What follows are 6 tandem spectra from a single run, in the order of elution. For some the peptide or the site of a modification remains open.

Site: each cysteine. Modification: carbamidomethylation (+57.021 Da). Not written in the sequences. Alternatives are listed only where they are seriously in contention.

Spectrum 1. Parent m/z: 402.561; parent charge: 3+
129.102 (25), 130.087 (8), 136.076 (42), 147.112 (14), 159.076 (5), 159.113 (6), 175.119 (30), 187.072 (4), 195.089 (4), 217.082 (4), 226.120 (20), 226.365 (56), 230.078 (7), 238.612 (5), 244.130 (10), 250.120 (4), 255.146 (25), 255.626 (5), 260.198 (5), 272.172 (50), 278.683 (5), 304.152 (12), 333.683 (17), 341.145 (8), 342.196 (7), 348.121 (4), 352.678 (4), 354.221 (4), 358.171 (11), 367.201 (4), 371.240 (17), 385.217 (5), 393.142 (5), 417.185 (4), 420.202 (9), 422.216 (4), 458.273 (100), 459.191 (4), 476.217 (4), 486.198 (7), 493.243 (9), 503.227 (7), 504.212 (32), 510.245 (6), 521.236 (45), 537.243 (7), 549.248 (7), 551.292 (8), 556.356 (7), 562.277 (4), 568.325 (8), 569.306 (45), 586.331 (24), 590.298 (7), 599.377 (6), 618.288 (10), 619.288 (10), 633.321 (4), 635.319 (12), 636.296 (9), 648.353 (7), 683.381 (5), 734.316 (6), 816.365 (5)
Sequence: SHREPPLELK (more likely than not)
Marked peaks:
mz,ion
129.102,y1-H2O
130.087,y1-NH3
147.112,y1
255.626,b4^2+
260.198,y2
304.152,b5^2+
352.678,b6^2+
510.245,b4
599.377,y5

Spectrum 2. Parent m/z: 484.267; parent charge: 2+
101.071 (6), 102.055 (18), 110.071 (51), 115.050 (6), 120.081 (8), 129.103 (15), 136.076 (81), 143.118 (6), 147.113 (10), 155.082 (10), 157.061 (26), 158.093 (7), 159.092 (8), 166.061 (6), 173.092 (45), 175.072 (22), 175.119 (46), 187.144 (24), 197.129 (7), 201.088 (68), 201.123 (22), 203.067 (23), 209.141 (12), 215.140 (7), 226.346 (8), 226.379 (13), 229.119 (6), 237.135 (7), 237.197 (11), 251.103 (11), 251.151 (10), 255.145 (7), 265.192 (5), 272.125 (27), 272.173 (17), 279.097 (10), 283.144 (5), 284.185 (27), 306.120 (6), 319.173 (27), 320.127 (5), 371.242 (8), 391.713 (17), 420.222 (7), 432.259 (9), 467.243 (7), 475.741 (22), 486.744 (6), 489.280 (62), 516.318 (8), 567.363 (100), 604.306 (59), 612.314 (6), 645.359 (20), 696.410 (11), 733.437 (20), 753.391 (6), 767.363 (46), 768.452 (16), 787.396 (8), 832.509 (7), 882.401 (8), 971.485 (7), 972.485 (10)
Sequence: AEAEPVVPR (almost certain)
Cleavage: one end was not made by the enzyme
Marked peaks:
mz,ion
102.055,Imm-E
158.093,y1-NH3
173.092,a2
175.119,y1
201.088,b2
255.145,y2-NH3
272.125,b3
272.173,y2
284.185,y5^2+
371.242,y3
567.363,y5
696.410,y6

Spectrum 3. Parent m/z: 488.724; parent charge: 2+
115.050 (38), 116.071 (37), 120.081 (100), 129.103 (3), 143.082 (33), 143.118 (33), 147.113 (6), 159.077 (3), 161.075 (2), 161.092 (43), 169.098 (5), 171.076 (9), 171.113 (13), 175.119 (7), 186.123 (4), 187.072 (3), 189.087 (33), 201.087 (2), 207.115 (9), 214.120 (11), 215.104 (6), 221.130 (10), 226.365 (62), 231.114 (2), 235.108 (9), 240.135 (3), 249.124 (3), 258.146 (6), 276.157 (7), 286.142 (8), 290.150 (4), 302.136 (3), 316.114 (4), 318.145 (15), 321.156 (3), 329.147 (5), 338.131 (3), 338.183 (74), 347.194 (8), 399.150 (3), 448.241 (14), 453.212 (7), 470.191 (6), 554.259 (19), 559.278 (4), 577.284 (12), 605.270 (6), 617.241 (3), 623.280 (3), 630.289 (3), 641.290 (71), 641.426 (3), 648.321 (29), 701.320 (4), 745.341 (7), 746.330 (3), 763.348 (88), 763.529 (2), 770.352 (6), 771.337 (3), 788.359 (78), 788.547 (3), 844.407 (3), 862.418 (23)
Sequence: STFSTN(deam)YR (almost certain)
Marked peaks:
mz,ion
120.081,Imm-F
161.092,a2
171.076,b2-H2O
175.119,y1
189.087,b2
207.115,internal FS-CO
221.130,internal TF-CO
231.114,internal TF-H2O
235.108,internal FS
249.124,internal TF
318.145,b3-H2O
321.156,y2-NH3
338.183,y2
453.212,y3
554.259,y4
623.280,y5-H2O
641.290,y5
770.352,y6-H2O
771.337,y6-NH3
788.359,y6

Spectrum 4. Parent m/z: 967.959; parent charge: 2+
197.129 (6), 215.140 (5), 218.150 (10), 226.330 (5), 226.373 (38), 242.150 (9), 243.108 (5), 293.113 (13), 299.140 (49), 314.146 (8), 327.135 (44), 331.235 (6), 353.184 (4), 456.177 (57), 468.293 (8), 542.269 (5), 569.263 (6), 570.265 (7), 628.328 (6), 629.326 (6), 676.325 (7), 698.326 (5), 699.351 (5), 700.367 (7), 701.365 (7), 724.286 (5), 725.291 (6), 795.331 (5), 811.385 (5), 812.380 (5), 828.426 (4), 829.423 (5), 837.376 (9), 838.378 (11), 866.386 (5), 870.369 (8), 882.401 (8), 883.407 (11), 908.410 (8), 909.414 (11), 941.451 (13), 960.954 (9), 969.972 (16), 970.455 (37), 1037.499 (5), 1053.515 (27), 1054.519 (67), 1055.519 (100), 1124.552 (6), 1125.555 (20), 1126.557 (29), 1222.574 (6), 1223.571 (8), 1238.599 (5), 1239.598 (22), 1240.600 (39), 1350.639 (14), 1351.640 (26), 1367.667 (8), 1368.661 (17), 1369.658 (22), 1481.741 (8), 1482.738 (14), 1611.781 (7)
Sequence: YYEIQNAPEQACHLAK (almost certain)
Cleavage: one end was not made by the enzyme
Marked peaks:
mz,ion
218.150,y2
299.140,a2
314.146,internal QNA
327.135,b2
331.235,y3
456.177,b3
468.293,y4
569.263,b4
628.328,y5
882.401,b7
1053.515,y9
1124.552,y10
1238.599,y11

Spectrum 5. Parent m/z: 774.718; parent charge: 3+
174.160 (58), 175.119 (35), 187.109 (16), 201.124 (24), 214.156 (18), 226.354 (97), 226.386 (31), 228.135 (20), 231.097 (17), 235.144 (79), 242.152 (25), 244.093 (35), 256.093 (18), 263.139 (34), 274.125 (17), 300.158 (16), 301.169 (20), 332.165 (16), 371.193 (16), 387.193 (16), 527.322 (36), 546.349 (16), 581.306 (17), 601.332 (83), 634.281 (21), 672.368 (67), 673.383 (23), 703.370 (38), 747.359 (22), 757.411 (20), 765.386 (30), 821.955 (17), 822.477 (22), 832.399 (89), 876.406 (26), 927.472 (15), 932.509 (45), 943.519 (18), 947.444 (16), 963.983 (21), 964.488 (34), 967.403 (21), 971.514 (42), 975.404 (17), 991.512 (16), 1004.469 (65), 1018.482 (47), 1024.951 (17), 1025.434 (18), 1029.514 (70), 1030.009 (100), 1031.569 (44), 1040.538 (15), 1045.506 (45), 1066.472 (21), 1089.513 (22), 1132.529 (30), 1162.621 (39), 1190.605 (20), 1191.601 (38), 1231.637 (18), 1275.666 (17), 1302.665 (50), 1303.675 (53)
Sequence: YVMGGPRPIPYAWCAPESLR with an M+2 precursor (highly likely)
Marked peaks:
mz,ion
175.119,y1
235.144,a2
263.139,b2
301.169,y5^2+
601.332,y5
672.368,y6
832.399,y7
943.519,a9
963.983,y17^2+
964.488,y17^2+ iso1
971.514,b9
1018.482,y8
1029.514,y18^2+
1030.009,y18^2+ iso1
1089.513,y9
1231.637,b11
1302.665,b12
1303.675,b12 iso1

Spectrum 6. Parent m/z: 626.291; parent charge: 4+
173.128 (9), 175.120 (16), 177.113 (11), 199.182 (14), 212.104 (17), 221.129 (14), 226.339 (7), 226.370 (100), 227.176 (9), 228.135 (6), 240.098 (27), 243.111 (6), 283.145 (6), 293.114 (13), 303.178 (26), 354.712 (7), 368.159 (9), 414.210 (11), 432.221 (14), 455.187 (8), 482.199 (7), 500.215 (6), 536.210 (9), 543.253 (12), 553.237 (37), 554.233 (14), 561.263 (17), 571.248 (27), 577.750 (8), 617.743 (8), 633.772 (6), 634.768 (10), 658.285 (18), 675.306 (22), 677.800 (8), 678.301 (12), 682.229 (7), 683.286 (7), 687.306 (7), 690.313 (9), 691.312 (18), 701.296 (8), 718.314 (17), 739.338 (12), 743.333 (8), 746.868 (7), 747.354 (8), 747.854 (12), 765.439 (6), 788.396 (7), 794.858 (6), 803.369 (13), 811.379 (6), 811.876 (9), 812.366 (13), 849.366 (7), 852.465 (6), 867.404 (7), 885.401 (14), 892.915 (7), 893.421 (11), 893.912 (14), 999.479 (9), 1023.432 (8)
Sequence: not identified

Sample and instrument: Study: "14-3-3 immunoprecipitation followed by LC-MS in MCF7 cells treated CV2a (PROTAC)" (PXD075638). Species: Homo sapiens. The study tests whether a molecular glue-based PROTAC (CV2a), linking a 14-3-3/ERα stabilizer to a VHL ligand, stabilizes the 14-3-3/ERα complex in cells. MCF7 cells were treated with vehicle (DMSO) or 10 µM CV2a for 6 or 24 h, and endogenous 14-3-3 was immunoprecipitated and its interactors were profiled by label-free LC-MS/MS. Conditions of this sample: strain: MCF7; material: cells; extract: pan-14-3-3 immunoprecipitation. Peptides were generated by digestion with trypsin. Measured on Orbitrap Exploris 480 (HCD).